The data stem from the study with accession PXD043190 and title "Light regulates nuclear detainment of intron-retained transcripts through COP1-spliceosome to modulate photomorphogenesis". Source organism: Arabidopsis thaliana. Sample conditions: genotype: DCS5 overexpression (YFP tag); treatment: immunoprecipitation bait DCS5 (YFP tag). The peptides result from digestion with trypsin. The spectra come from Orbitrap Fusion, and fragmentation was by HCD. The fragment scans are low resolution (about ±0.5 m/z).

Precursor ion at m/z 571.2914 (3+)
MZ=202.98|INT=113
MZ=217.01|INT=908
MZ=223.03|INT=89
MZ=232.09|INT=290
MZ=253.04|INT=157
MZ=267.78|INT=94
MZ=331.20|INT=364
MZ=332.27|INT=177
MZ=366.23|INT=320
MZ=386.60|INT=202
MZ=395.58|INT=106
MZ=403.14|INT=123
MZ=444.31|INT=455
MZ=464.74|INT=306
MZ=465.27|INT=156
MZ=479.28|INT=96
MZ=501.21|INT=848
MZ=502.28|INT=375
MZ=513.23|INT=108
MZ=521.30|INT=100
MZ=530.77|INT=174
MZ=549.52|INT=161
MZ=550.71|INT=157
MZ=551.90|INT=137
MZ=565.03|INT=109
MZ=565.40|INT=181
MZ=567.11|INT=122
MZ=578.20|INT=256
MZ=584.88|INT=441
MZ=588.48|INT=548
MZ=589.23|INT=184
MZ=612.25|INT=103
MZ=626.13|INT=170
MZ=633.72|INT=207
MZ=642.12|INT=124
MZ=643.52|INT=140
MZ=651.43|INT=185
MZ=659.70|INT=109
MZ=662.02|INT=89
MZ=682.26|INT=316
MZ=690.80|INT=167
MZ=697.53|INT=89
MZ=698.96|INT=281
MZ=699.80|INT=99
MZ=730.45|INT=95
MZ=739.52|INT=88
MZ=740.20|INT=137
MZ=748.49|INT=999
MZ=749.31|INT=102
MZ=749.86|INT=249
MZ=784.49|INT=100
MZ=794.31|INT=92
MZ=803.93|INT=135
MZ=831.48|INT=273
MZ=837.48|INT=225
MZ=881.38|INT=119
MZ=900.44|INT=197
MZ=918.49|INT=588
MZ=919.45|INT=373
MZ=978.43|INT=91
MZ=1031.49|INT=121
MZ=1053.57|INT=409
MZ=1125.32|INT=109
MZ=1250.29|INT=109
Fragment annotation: b(2) at 217.01, y(2) at 232.09, y(3) at 331.20, y(4) at 444.31, y(5) at 501.21, y(5) isotope at 502.28, precursor-H2O^3 at 565.40, y(12)^2 at 584.88, y(6) at 588.48, b(14)-H2O^2 at 682.26, y(14)^2 at 698.96, y(15)^2 at 748.49, b(7) at 794.31, y(9) at 831.48, b(8) at 881.38, y(10) at 918.49, y(10) isotope at 919.45, y(11) at 1031.49, b(10) at 1053.57
Hits: {"SEVLDHLSGDASGIVGR": "99%"}
Chemical formula: C71H118N22O27
Precursor error: -0.8 ppm
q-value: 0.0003
Precursor neutral mass: 1710.852 Da
Peptide ends: one end was not made by the enzyme